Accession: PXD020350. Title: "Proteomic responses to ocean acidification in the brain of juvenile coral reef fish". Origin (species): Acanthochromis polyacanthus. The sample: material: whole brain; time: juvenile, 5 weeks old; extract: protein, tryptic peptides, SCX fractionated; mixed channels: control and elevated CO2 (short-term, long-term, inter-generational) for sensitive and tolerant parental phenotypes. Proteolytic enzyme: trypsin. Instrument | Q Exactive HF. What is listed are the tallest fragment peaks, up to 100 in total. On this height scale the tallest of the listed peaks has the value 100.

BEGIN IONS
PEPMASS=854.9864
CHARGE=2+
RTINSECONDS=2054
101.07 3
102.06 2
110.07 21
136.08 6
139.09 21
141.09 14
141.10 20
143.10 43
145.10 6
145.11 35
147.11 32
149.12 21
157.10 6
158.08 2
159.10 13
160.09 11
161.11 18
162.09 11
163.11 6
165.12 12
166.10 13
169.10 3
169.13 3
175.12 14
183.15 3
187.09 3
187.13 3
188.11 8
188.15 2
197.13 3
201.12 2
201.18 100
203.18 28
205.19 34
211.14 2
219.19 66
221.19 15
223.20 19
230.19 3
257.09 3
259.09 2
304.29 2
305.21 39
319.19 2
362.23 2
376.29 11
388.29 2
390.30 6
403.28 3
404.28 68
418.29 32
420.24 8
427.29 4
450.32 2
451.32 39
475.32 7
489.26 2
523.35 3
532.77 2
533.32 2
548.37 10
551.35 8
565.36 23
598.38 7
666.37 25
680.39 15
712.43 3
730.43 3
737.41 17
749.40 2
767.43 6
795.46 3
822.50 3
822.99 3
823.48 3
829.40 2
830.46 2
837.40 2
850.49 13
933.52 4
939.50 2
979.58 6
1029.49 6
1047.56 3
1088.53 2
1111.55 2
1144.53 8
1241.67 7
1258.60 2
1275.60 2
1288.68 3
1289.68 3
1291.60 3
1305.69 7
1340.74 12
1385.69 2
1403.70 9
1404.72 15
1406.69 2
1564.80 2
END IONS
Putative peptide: (itraq8)-VFDAIM(ox)NFK(itraq8)
Probability correct: 0.90
Theoretical neutral mass: 1707.9479 Da
Bonds covered: 8 of 8
Precursor neutral mass: 1707.958 Da
Residues whose order the peaks leave open: none
Identified fragments:
- 451.32: y1
- 598.38: y2
- 712.43: y3
- 404.28: b1
- 551.35: b2
- 666.37: b3
- 737.41: b4
- 850.49: b5
- 795.46: y4-CH4SO
- 979.58: y6-CH4SO
- 1241.67: y8-CH4SO
- 376.29: a1
- 523.35: a2
- 822.50: a5
- 305.21: intact tag